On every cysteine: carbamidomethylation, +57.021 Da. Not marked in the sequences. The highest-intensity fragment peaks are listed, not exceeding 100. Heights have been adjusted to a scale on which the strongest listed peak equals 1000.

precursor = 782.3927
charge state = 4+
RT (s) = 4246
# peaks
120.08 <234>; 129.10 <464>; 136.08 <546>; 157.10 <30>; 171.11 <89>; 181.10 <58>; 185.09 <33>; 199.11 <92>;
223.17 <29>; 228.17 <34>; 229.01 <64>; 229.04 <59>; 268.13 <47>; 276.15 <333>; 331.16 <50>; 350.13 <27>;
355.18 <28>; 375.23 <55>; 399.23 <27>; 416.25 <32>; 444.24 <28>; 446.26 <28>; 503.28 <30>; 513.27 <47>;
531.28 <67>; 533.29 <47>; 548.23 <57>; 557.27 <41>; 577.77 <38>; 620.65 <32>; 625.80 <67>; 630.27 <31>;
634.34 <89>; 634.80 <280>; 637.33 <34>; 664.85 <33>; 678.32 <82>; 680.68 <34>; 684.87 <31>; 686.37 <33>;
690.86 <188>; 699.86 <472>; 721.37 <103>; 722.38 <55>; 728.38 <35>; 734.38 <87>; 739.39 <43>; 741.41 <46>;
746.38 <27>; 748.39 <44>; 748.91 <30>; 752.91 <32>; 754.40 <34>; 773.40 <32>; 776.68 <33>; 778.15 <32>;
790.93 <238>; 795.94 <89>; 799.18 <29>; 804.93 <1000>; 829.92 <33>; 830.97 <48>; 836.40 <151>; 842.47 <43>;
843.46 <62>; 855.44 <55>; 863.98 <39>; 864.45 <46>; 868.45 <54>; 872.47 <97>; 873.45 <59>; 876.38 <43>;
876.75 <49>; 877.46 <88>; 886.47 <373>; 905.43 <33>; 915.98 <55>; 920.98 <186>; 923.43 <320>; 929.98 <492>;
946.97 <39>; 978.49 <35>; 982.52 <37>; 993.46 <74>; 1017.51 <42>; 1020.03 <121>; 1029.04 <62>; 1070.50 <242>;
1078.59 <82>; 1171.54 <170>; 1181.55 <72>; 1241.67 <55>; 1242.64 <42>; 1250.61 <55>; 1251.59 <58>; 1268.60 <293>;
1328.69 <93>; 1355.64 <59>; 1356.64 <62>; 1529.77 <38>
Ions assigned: {"y2": 276.15, "y3": 375.23, "y4": 446.26, "y5": 533.29, "y6": 634.34, "y7": 721.37, "y8": 836.40, "y9": 923.43, "y10": 1070.50, "y11": 1171.54, "y12": 1268.60, "y12^2+": 634.80, "y13": 1355.64, "y13^2+": 678.32, "b3": 331.16, "b4": 444.24, "b5": 531.28, "b7": 741.41, "b8": 842.47, "b13^2+": 699.86, "b14^2+": 748.39, "b15^2+": 804.93, "b16^2+": 886.47, "b17^2+": 929.98, "b18^2+": 978.49, "b19^2+": 1029.04, "y9-18": 905.43, "y11-17^2+": 577.77, "y12-18": 1250.61, "y12-17": 1251.59, "y12-18^2+": 625.80, "b2-17": 199.11, "b5-18": 513.27, "b10-17": 1078.59, "b13-18^2+": 690.86, "b14-18^2+": 739.39, "b15-18^2+": 795.94, "b16-18^2+": 877.46, "b17-18^2+": 920.98, "b19-18^2+": 1020.03, "a4": 416.25, "a5": 503.28, "internal SP-28": 157.10, "internal AV": 171.11, "internal SP": 185.09, "internal VK": 228.17, "internal SPLT": 399.23, "internal PTFSD": 548.23, "internal PRESS": 557.27, "F immonium": 120.08, "Y immonium": 136.08, "y13 M+1": 1356.64}
Likeliest peptide: KSDISPLTPRESSPLYSPTFSDSTSAVKE
ID confidence: confident
Error: +0.4 ppm
Bonds covered: 20 of 28
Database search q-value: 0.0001
Protein: Microtubule-associated protein 1B (MAP1B, P46821)
Observed mass: 3125.542 Da
Order not fixed by the main ion series: K1-D3, P6-L7, P9-S13, K28-E29

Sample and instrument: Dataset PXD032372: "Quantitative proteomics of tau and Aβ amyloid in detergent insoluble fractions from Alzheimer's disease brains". The sample was sourced from Homo sapiens. Sample conditions: material: frontal cortex; clinical group: Alzheimer's disease. The proteins had been digested by Lys-N. Fragmentation was carried out by HCD, with Orbitrap Eclipse as the instrument.